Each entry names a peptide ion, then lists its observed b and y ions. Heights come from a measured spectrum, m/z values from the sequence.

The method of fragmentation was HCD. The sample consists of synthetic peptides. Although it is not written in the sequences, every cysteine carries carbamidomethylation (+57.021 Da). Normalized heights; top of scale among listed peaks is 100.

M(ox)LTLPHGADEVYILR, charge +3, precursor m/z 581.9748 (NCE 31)
175.119 15 y1
261.127 24 b2
282.679 3 y4(2+)
288.203 12 y2
362.174 5 b3
401.287 20 y3
564.350 61 y4
572.311 4 b5
586.807 50 y10(2+)
635.333 100 y11(2+)
663.419 22 y5
691.875 10 y12(2+)
742.399 28 y13(2+)
792.461 25 y6
798.941 15 y14(2+)
907.488 22 y7
978.525 12 y8
1035.547 76 y9
1172.606 14 y10
1180.567 2 b11
1269.659 18 y11

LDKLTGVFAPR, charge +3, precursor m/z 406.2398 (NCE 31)
136.589 2 y2(2+)
175.119 14 y1
229.118 3 b2
245.642 8 y4(2+)
272.172 46 y2
343.209 43 y3
357.213 6 b3
470.297 2 b4
490.277 100 y4
494.801 3 y9(2+)
552.314 3 y10(2+)
571.345 2 b5
589.346 3 y5
628.366 18 b6
646.367 9 y6
727.435 8 b7
747.415 10 y7
860.499 6 y8

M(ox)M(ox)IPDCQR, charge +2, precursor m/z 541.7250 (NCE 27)
175.119 2 y1
295.078 33 b2
338.148 5 y5(2+)
394.690 1 y6(2+)
408.162 22 b3
463.208 6 y3
578.235 3 y4
675.288 100 y5
788.372 19 y6
935.407 2 y7

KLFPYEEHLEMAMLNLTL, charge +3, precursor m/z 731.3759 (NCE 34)
132.102 13 y1
233.150 50 y2
242.186 6 b2
346.234 1 y3
389.255 14 b3
522.761 7 b8(2+)
579.303 5 b9(2+)
643.824 28 b10(2+)
709.345 30 b11(2+)
744.863 100 b12(2+)
772.378 6 y13(2+)
778.413 2 b6
810.383 38 b13(2+)
866.925 19 b14(2+)
902.436 2 y15(2+)
907.456 3 b7
923.947 19 b15(2+)
980.489 3 b16(2+)
1044.515 3 b8
1157.599 2 b9
1286.642 1 b10

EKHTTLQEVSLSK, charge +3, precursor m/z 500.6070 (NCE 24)
147.113 13 y1
234.145 19 y2
258.145 3 b2
267.168 5 y5(2+)
299.153 2 b5(2+)
347.229 10 y3
355.695 11 b6(2+)
395.204 5 b3
395.719 11 y7(2+)
419.725 21 b7(2+)
434.261 57 y4
452.261 10 y8(2+)
484.246 24 b8(2+)
496.251 6 b4
502.785 2 y9(2+)
533.329 54 y5
533.780 14 b9(2+)
553.309 5 y10(2+)
577.296 8 b10(2+)
597.299 8 b5
621.838 13 y11(2+)
633.838 3 b11(2+)
662.372 100 y6
677.354 8 b12(2+)
710.383 11 b6
790.430 52 y7
838.442 3 b7
903.515 8 y8
967.484 5 b8

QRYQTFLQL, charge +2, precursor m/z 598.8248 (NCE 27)
132.102 7 y1
260.160 25 y2
285.167 4 b2
339.172 5 b5(2+)
373.245 6 y3
412.706 15 b6(2+)
469.248 17 b7(2+)
533.277 5 b8(2+)
576.289 12 b4
677.337 29 b5
824.405 86 b6
937.489 100 b7
1065.548 16 b8

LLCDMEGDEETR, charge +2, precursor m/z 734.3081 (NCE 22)
175.119 3 y1
227.175 27 b2
276.167 8 y2
387.206 17 b3
405.209 4 y3
502.233 10 b4
534.252 7 y4
621.224 100 y10(2+)
633.273 8 b5
649.279 4 y5
677.766 22 y11(2+)
706.300 46 y6
762.316 10 b6
835.343 33 y7
934.365 3 b8
966.383 22 y8
1063.407 3 b9
1081.410 43 y9
1241.441 67 y10
1354.525 3 y11

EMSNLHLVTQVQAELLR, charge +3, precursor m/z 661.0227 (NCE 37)
175.119 46 y1
261.090 4 b2
288.203 14 y2
401.287 30 y3
530.330 31 y4
575.249 4 b5
601.367 91 y5
712.308 7 b6
729.425 100 y6
825.392 18 b7
828.494 47 y7
924.461 12 b8
956.552 9 y8
1025.508 6 b9
1057.600 14 y9
1153.567 6 b10
1156.668 10 y10
1269.753 6 y11